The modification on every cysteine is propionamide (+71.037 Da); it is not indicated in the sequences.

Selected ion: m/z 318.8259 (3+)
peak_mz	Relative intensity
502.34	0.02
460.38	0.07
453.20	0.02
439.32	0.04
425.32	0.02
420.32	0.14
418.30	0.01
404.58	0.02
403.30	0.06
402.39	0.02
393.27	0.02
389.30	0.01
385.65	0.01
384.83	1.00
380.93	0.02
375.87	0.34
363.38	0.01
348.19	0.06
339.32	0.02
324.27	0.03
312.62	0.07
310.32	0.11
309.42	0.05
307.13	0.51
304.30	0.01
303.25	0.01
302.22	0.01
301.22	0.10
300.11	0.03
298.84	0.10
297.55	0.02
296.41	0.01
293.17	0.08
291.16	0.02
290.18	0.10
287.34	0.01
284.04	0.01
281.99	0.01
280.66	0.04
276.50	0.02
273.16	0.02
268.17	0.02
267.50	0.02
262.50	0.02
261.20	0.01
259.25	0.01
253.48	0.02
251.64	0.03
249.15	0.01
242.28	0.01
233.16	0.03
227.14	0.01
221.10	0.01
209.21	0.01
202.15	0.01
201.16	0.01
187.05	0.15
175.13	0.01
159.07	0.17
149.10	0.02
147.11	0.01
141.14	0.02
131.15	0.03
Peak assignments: 290.18 -> y2 +DR, 403.30 -> y3 +L, 502.34 -> y4 +V, 251.64 -> y4^2, 384.83 -> y6^2 +EH, 420.32 -> y7^2 +A, 187.05 -> b2 +DA, 375.87 -> y6-H2O^2, 159.07 -> a2
Possible peptides: {"DAEHVLDR": "99%"}
Modified residues: none
Chemical formula: C39H63N13O15
Share of listed intensity explained: 52%
Cleavages seen: 5 of 7
Protein's organism: Clostridioides difficile

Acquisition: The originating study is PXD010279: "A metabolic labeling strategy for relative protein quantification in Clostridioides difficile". Taxon: Clostridioides difficile 630. Cytosolic protein from sonicated cells, 14N sample mixed 1:1 with 15N heavy standard, SDS-PAGE with 10 gel slices, in-gel trypsin digestion, iRT peptides; nanoLC C18 80 min gradient, LTQ Orbitrap Velos Pro, top-20 DDA. Sample conditions: strain: 630Δerm; material: cells; extract: cytosolic protein fraction; medium: brain heart infusion (BHI) complex medium; time: late exponential phase; internal standard: 15N-labelled cells grown on 15N-CDCM. The digesting enzyme was trypsin. Instrument: LTQ Orbitrap Velos; fragmentation: CID. MS2 resolution: low (0.5 m/z tolerance).